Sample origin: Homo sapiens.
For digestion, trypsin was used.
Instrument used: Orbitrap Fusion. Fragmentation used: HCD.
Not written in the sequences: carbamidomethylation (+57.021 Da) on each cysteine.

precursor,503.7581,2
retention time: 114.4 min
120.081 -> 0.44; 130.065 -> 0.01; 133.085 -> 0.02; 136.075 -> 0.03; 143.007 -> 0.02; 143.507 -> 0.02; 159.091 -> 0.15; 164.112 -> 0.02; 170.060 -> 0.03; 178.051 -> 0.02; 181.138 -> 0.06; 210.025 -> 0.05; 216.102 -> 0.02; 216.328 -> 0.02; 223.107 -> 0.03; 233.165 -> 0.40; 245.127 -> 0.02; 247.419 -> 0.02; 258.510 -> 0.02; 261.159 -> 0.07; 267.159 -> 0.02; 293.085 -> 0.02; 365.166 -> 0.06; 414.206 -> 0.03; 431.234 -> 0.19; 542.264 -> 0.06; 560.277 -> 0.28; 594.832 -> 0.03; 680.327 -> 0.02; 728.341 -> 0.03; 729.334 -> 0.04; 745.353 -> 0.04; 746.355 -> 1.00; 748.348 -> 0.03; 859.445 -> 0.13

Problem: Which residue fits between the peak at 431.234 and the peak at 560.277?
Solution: They sit 129.043 apart, and that matches glutamate (E) (residue mass 129.043).

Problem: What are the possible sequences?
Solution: FLWESYR(+6.02) (very high, 99%)

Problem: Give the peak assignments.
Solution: [(120.08, "imm F"), (136.08, "imm Y"), (159.09, "imm W"), (164.11, "y1-NH3"), (181.14, "y1"), (233.17, "a2"), (261.16, "b2"), (365.17, "y5-NH3 2+"), (414.21, "y3-NH3"), (431.23, "y3"), (542.26, "y4-H2O"), (560.28, "y4"), (728.34, "y5-H2O"), (729.33, "y5-NH3"), (746.36, "y5"), (859.45, "y6")]

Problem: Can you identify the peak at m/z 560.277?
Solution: mz=560.277; ion=y4; description=the last 4 residues (ESYR), charge 1+

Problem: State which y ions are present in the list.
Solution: y1, y3, y4, y5 and y6.